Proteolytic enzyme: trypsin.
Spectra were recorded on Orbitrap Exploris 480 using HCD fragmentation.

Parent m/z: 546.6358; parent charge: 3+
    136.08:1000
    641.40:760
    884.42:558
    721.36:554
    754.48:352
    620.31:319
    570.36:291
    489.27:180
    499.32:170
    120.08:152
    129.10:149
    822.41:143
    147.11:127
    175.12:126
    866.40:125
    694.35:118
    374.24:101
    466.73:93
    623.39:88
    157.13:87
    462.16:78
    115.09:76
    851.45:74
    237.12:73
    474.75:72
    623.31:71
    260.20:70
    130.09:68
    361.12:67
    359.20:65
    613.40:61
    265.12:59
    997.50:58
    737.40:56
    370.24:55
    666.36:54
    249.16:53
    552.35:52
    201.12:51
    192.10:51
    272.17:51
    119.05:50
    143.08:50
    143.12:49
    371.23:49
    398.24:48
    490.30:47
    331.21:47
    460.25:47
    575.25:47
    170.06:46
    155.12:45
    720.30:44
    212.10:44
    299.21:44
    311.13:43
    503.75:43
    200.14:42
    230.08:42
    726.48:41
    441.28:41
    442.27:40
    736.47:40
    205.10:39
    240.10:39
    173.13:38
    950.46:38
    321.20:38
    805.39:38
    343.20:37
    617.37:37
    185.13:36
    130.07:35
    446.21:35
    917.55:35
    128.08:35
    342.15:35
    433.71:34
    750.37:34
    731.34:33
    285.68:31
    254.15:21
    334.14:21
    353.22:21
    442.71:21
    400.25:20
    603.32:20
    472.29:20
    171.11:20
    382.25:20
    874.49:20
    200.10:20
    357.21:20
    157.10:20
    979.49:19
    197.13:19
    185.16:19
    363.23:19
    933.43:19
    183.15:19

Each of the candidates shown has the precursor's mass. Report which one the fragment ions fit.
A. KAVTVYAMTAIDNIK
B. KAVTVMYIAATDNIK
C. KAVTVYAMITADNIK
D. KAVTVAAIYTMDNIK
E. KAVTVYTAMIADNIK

Which one? D, KAVTVAAIYTMDNIK.

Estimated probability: 0.99
Peak assignments: 115.09 = internal-AA-CO; 129.10 = y(1)-H2O; 130.09 = y(1)-NH3; 136.08 = Y immonium; 143.08 = internal-AA; 143.12 = internal-AV-CO; 147.11 = y(1); 157.13 = internal-AI-CO; 171.11 = internal-AV; 173.13 = internal-VT-CO; 185.13 = internal-AI; 200.14 = b(2); 201.12 = internal-VT; 230.08 = internal-DN; 237.12 = internal-YT-CO; 260.20 = y(2); 265.12 = internal-YT; 285.68 = b(6) 2+; 299.21 = b(3); 321.20 = b(7) 2+; 343.20 = internal-TVAA; 357.21 = y(3)-NH3; 361.12 = internal-MDN; 374.24 = y(3); 382.25 = b(4)-H2O; 400.25 = b(4); 433.71 = y(7)-H2O 2+; 442.71 = y(7) 2+; 462.16 = internal-TMDN; 489.27 = y(4); 499.32 = b(5); 552.35 = b(6)-H2O; 570.36 = b(6); 613.40 = a(7); 620.31 = y(5); 623.39 = b(7)-H2O; 641.40 = b(7); 721.36 = y(6); 726.48 = a(8); 736.47 = b(8)-H2O; 737.40 = b(14)-H2O 2+; 754.48 = b(8); 866.40 = y(7)-H2O; 884.42 = y(7); 917.55 = b(9); 979.49 = y(8)-H2O; 997.50 = y(8)